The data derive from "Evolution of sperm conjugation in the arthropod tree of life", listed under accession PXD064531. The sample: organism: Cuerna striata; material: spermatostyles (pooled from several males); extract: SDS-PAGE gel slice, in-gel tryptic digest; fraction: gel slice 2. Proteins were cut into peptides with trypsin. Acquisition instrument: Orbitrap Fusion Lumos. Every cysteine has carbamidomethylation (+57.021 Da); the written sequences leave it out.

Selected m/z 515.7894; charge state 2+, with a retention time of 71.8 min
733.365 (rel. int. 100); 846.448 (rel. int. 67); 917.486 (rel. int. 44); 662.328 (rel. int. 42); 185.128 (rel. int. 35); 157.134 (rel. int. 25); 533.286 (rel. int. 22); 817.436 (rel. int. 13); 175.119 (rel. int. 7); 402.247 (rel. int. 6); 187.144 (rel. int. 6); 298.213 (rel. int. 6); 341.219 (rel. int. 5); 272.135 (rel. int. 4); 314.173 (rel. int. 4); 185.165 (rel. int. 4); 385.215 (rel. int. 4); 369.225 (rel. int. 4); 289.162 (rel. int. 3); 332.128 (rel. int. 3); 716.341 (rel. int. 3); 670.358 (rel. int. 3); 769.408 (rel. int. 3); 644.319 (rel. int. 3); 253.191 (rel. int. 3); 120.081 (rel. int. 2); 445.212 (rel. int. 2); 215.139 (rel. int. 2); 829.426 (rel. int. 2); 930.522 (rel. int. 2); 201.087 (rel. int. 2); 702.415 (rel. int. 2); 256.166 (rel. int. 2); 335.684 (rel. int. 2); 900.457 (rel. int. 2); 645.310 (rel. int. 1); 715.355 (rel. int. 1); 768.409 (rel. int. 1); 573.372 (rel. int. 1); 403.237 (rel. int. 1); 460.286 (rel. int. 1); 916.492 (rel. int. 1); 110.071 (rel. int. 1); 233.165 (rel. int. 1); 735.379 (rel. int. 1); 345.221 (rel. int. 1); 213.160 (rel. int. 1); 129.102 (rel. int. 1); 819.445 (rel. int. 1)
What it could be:
#1 IAIAEMINR - near certain, 99%
Mods: none; Elemental formula: C44H79N13O13S; Calculated mass: 1029.5641 Da; Order not shown by the fragments: none
Fragment ions: 733.365: y6, 846.448: y7, 917.486: y8, 662.328: y5, 185.128: b2, 157.134: a2, 533.286: y4, 175.119: y1, 402.247: y3, 298.213: b3, 272.135: y2-17, 314.173: int. IAE, 385.215: y3-17, 289.162: y2, 332.128: int. AEM, 716.341: y6-17, 644.319: y5-18, 445.212: int. IAEM, 829.426: y7-17, 201.087: int. AE, 256.166: int. AIA, 900.457: y8-17, 715.355: y6-18
Another precursor seems to contribute: VLDELTLAR (2+, m/z 515.30): 213.160: b2, 460.286: y4, 573.372: y5, 702.415: y6, 817.436: y7, 930.522: y8